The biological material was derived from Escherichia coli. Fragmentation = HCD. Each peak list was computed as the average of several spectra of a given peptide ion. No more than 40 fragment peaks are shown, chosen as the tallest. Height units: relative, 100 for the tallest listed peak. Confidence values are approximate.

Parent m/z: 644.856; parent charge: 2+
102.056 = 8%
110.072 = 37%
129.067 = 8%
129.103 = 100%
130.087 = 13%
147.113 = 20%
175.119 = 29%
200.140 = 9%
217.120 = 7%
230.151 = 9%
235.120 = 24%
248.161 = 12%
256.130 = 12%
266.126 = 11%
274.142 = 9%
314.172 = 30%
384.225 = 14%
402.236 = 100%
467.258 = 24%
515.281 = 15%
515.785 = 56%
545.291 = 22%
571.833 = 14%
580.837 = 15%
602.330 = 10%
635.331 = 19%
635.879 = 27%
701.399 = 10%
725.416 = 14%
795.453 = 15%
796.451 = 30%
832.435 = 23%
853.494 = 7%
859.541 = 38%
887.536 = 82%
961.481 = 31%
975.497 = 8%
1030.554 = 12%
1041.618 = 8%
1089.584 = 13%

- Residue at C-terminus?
  Arginine, written R.

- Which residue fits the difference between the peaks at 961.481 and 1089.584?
  Measured gap 128.103 versus residue mass 128.095: a match to lysine (K).

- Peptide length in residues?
  It has 11 residues.

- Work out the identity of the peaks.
  175.119: y1 +R, 602.330: y5, 701.399: y6 +V, 832.435: y7 +M, 961.481: y8 +E, 1089.584: y9 +K, 545.291: y9(2+), 200.140: b2 +AK, 102.056: imm(E)

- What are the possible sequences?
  {"AKKEMVEANLR": "secure, 99%"}

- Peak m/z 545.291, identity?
  m/z 545.291 is y9(2+): the last 9 residues (KEMVEANLR), charge 2+.